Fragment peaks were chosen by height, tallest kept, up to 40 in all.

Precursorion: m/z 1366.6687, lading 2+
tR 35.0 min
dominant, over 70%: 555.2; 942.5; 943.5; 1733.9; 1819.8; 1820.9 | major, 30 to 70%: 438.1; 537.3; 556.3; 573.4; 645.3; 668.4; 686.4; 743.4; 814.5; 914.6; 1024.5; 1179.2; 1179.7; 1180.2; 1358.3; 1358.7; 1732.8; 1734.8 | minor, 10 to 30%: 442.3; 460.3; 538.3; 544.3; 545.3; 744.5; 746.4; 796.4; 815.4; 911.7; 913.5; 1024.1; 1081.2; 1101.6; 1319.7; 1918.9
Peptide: DGSVTLIGAVSPSGGDFTEPVTTHTMR - 90%
Formula: C116H186N32O42S
Precursor error: +3.9 ppm
Explained intensity: 55%
Protein match: A-type ATP synthase subunit A (atpA, A9A2R0)
Residues: 383-409
Assignments: 442.3 (b5-H2O+), 460.3 (b5+), 544.3 (y4+), 555.2 (b6-H2O+), 556.3 (b6-H2O+ iso1), 573.4 (b6+), 645.3 (y5+), 668.4 (b7-H2O+), 686.4 (b7+), 743.4 (b8+), 746.4 (y6+), 796.4 (b9-H2O+), 814.5 (b9+), 815.4 (b9+ iso1), 913.5 (b10+), 942.5 (y8+), 1024.1 (y20++), 1319.7 (y11+), 1732.8 (y16+), 1819.8 (y17+), 1820.9 (y17+ iso1), 1918.9 (y18+)

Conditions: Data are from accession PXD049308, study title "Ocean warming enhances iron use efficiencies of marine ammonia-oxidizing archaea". The sample under study is from Nitrosopumilus maritimus SCM1. Sample conditions: strain: SCM1; material: whole cells; medium: trace metal clean medium with 1 mM ammonia. Enzyme: trypsin. Measurements were performed with Orbitrap Fusion as the instrument. Expect fragment mass errors of up to 0.5 m/z.